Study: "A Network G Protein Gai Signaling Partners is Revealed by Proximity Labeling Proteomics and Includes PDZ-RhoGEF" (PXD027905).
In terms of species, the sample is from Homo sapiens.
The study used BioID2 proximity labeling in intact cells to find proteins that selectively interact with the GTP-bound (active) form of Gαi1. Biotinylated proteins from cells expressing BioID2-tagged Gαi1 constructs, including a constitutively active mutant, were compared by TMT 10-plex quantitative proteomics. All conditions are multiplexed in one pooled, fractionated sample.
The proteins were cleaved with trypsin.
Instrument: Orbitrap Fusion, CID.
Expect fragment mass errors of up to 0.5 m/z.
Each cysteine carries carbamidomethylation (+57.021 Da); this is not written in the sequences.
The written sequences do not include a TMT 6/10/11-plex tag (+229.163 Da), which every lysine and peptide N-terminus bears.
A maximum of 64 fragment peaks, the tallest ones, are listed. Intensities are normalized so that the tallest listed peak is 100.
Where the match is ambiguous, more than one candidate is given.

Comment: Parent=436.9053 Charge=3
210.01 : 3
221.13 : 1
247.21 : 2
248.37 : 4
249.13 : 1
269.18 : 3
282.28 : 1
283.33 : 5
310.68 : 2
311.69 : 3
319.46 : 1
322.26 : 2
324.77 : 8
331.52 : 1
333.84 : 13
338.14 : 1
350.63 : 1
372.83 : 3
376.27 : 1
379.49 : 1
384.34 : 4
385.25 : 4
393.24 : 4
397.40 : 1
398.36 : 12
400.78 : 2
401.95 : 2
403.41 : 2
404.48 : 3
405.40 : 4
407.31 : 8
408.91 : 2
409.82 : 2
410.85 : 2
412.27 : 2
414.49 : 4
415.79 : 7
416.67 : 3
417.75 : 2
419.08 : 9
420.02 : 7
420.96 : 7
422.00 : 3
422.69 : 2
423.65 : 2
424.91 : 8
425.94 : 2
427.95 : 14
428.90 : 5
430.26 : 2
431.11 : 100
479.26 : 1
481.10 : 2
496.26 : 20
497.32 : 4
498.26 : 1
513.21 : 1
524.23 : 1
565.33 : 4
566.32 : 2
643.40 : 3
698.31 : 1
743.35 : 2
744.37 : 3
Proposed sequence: TPHTFPHSR - 98%
Monoisotopic mass: 1307.6938 Da | Matched intensity: 51% | Bond coverage: 3 of 8 | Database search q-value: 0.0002 | Protein's organism: Homo sapiens | Neutral mass: 1307.694 Da | Residues the ladder does not order: T1-H3, P6-R9
Peak identities:
210.01 : 3 <none>
221.13 : 1 <none>
247.21 : 2 <none>
248.37 : 4 <none>
249.13 : 1 <none>
269.18 : 3 <none>
282.28 : 1 <none>
283.33 : 5 <none>
310.68 : 2 <none>
311.69 : 3 <none>
319.46 : 1 <none>
322.26 : 2 <y5++>
324.77 : 8 <none>
331.52 : 1 <none>
333.84 : 13 <b4++>
338.14 : 1 <none>
350.63 : 1 <none>
372.83 : 3 <y6++>
376.27 : 1 <none>
379.49 : 1 <none>
384.34 : 4 <none>
385.25 : 4 <none>
393.24 : 4 <none>
397.40 : 1 <none>
398.36 : 12 <b5-H2O++>
400.78 : 2 <none>
401.95 : 2 <none>
403.41 : 2 <none>
404.48 : 3 <none>
405.40 : 4 <none>
407.31 : 8 <b5++>
408.91 : 2 <none>
409.82 : 2 <none>
410.85 : 2 <none>
412.27 : 2 <none>
414.49 : 4 <none>
415.79 : 7 <none>
416.67 : 3 <none>
417.75 : 2 <none>
419.08 : 9 <none>
420.02 : 7 <none>
420.96 : 7 <none>
422.00 : 3 <none>
422.69 : 2 <none>
423.65 : 2 <none>
424.91 : 8 <none>
425.94 : 2 <none>
427.95 : 14 <none>
428.90 : 5 <none>
430.26 : 2 <none>
431.11 : 100 <prec-H2O+++>
479.26 : 1 <none>
481.10 : 2 <none>
496.26 : 20 <y4>
497.32 : 4 <y4 isotope>
498.26 : 1 <none>
513.21 : 1 <none>
524.23 : 1 <none>
565.33 : 4 <b3>
566.32 : 2 <none>
643.40 : 3 <y5>
698.31 : 1 <none>
743.35 : 2 <none>
744.37 : 3 <y6>